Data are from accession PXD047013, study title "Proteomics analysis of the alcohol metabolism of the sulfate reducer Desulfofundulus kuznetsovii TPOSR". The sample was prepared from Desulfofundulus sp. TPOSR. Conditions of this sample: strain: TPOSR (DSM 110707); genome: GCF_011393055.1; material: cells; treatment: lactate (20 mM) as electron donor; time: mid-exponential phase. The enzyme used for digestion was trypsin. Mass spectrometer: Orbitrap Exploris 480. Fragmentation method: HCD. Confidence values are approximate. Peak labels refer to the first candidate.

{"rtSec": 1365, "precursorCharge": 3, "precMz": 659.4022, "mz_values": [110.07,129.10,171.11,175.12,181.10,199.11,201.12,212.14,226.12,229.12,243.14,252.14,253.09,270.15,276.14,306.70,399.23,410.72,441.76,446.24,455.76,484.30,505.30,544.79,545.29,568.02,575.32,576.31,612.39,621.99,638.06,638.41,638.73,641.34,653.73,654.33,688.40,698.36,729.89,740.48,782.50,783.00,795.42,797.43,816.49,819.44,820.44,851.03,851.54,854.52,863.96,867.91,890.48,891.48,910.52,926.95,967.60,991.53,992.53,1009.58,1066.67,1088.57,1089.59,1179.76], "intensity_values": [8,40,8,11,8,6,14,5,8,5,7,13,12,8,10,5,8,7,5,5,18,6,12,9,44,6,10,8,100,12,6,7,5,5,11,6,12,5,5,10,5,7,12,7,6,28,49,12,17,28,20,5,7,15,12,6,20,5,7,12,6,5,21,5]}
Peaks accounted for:
- 110.07: immonium H
- 175.12: y1
- 212.14: b2-64
- 276.14: b2
- 306.70: y6^2+
- 399.23: b7^2+
- 455.76: b8^2+
- 484.30: y9^2+
- 505.30: b9^2+
- 612.39: y6
- 653.73: p-17^3+
- 698.36: b6
- 740.48: y7
- 782.50: y15^2+
- 783.00: y15^2+ isotope
- 797.43: b7
- 851.03: y16^2+
- 851.54: y16^2+ isotope
- 854.52: y8
- 910.52: b8
- 967.60: y9
- 1009.58: b9
- 1066.67: y10
- 1179.76: y11
Interpretation: M(+15.99)KHTLAVLVLNKPGVLAR (very high, 99%)
Modifications: oxidation on M1; Formula: C89H158N26O22S; Calculated monoisotopic mass: 1975.1765 Da; Explained intensity: 42%; Bond coverage: 10 of 17; Protein match: Acetolactate synthase small subunit (SAMN02745219_02641, A0A1M6JL77); Residues: 1-18; Measured neutral mass: 1975.185 Da; Residues the ladder does not order: M1-K2, T4-A6, P13-A17
Another precursor seems to contribute: EVPTAPLSSYPR, 2+, precursor 658.85. Ions: b2 229.12, y7 819.44, y8 890.48, y9 991.53, y10 1088.57